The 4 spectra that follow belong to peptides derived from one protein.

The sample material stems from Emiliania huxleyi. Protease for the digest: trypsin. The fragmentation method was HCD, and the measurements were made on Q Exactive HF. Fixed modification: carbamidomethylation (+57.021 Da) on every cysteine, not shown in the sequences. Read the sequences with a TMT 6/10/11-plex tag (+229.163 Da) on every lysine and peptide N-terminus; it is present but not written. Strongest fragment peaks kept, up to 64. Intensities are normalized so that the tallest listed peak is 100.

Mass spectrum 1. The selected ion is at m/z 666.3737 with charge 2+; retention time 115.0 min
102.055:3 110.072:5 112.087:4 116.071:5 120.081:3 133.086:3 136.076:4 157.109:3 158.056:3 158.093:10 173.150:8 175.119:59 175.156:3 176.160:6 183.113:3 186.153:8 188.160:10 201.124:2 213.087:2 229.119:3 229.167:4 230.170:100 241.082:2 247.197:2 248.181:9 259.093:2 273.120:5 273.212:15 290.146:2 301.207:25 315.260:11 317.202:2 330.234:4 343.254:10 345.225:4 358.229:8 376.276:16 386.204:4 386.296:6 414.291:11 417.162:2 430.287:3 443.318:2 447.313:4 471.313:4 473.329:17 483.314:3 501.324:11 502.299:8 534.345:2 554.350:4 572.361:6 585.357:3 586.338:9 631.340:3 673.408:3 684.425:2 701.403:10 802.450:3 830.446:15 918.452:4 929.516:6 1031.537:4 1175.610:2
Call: AISAEEVLDR
ID confidence: firm
Assignments: intact tag (230.170), y1 (175.119), b1 (301.207), a3 (473.329), b6 (830.446), a1 (273.212), b3 (501.324), b2 (414.291), y1-NH3 (158.093), b5 (701.403), y4 (502.299), a2 (386.296), b4 (572.361), b7 (929.516), y2-NH3 (273.120), y8 (918.452), y3-NH3 (386.204), y9 (1031.537), b4-H2O (554.350), Imm-R-NH3 (112.087), internal EV (229.119), y5 (631.340), y1-H2O (157.109), Imm-E (102.055), internal IS-H2O (183.113), a6 (802.450), a5 (673.408), b3-H2O (483.314), internal EE (259.093), internal IS (201.124), y2 (290.146), internal SAEE (417.162), internal EE-H2O (241.082)

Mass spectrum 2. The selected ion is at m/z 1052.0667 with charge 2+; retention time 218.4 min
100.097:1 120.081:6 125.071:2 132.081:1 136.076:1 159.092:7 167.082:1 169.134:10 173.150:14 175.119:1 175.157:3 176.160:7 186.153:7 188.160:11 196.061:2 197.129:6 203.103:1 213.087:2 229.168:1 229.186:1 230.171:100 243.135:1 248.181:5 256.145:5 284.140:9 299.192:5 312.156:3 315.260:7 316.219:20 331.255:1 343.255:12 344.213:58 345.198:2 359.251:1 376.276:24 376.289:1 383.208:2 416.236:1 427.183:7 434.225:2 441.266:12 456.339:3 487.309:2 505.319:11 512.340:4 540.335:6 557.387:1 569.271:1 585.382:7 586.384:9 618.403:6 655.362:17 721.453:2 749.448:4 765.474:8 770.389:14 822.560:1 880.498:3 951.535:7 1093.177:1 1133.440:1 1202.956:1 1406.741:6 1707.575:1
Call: NPVDDPWVADFIEK
ID confidence: firm
Assignments: intact tag (230.171), b1 (344.213), y1 (376.276), a1 (316.219), b4 (655.362), b5 (770.389), b2 (441.266), y2 (505.319), internal PV-CO (169.134), internal PW (284.140), y4 (765.474), internal PVDD (427.183), y6 (951.535), Imm-W (159.092), Imm-F (120.081), b3 (540.335), internal PV (197.129), y3 (618.403), internal PW-CO (256.145), a3 (512.340), internal PVD (312.156), y5 (880.498), internal PWV (383.208), y2-H2O (487.309), internal DP (213.087), internal PWVAD (569.271), y1-NH3 (359.251), internal IE (243.135)

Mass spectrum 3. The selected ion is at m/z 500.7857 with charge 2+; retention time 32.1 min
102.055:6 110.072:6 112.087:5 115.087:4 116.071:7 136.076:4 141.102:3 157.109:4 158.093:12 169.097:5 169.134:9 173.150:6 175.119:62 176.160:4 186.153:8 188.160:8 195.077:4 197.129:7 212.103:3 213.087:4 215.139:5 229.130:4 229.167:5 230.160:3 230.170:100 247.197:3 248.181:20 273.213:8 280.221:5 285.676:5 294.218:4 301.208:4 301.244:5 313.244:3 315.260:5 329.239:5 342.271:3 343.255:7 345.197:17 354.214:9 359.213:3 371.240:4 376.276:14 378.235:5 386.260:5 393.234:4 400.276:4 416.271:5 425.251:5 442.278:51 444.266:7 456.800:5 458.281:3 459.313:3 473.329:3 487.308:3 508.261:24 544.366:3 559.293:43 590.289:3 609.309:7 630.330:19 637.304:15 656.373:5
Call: DVDAPVR
ID confidence: good
Assignments: intact tag (230.170), y1 (175.119), y4 (442.278), b3 (559.293), b4 (630.330), b1 (345.197), y1-NH3 (158.093), y3-NH3 (354.214), b2 (444.266), a2 (416.271), y6 (656.373), Imm-R-NH3 (112.087), y4-NH3 (425.251), y3 (371.240), y1-H2O (157.109)

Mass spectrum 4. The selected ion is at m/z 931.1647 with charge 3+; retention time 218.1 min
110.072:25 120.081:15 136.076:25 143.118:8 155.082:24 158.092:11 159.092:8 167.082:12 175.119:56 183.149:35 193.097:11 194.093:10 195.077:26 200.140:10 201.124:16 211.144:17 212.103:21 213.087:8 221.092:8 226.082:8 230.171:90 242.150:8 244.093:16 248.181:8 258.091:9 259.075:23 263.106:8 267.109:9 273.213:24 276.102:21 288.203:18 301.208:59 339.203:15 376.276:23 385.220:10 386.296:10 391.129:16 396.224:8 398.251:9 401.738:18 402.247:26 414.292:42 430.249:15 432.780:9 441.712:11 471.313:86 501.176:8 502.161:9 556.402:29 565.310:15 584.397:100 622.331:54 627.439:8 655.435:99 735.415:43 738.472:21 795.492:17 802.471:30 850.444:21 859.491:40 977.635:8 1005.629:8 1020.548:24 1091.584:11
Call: ALGLAM(ox)GPLQM(ox)QDLAGIDIGYNIR
ID confidence: firm
Assignments: b4 (584.397), b5 (655.435), intact tag (230.171), b3 (471.313), b1 (301.208), y1 (175.119), y5 (622.331), y6 (735.415), b2 (414.292), b7 (859.491), internal PL-CO (183.149), b6 (802.471), a4 (556.402), y3 (402.247), Imm-Y (136.076), y9 (1020.548), internal GP (155.082), a1 (273.213), y7 (850.444), b6-CH4SO (738.472), internal QM(ox) (276.102), y2 (288.203), internal PL (211.144), b7-CH4SO (795.492), internal M(ox)QD (391.129), internal QD (244.093), internal PLQ (339.203), y4 (565.310), internal GY-CO (193.097), y1-NH3 (158.092), y10 (1091.584), a2 (386.296), y3-NH3 (385.220), b9-CH4SO (1005.629), internal GY (221.092), internal LQ (242.150), internal GPLQ (396.224), a5 (627.439)

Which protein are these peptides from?
Putative 3-hydroxyacyl-CoA dehydrogenase (EMIHUDRAFT_440242, R1FG06).

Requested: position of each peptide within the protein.
DVDAPVR (506-512), ALGLAMGPLQMQDLAGIDIGYNIR (513-536), NPVDDPWVADFIEK (578-591), AISAEEVLDR (602-611).

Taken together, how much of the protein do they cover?
That is 55 of 711 residues, so 8%.